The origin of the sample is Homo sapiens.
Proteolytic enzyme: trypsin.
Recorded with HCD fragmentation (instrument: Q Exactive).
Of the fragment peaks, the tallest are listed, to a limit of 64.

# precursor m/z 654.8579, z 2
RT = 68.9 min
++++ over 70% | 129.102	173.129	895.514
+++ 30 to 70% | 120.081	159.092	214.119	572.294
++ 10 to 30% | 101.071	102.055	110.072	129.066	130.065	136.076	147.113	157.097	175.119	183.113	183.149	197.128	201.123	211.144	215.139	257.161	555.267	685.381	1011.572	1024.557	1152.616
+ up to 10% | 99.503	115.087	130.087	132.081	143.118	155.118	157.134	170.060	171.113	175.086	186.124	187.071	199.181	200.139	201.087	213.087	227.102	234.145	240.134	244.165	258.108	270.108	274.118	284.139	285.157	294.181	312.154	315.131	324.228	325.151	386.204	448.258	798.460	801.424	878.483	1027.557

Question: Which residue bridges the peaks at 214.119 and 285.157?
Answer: The spacing comes out at 71.038. That corresponds to alanine (A), residue mass 71.037.

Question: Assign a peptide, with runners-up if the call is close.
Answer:
#1 GVGAEPLLPWNR, confident

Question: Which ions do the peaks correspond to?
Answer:
175.119,y1 +R
572.294,y4 +PWN
685.381,y5 +L
798.460,y6 +L
895.514,y7 +P
448.258,y7++
1024.557,y8 +E
1152.616,y10 +GA
157.097,b2 +GV
214.119,b3 +G
285.157,b4 +A
555.267,y4-NH3
878.483,y7-NH3
129.102,a2
186.124,a3
257.161,a4
101.071,GA-CO internal
129.066,GA internal
183.149,PL-CO internal
201.087,AE internal
211.144,PL internal
227.102,EP internal
258.108,GAE internal
284.139,PW internal
324.228,PLL internal
102.055,imm E
159.092,imm W

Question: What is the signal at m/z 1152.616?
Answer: m/z 1152.616 is y10: the last 10 residues (GAEPLLPWNR), charge 1+.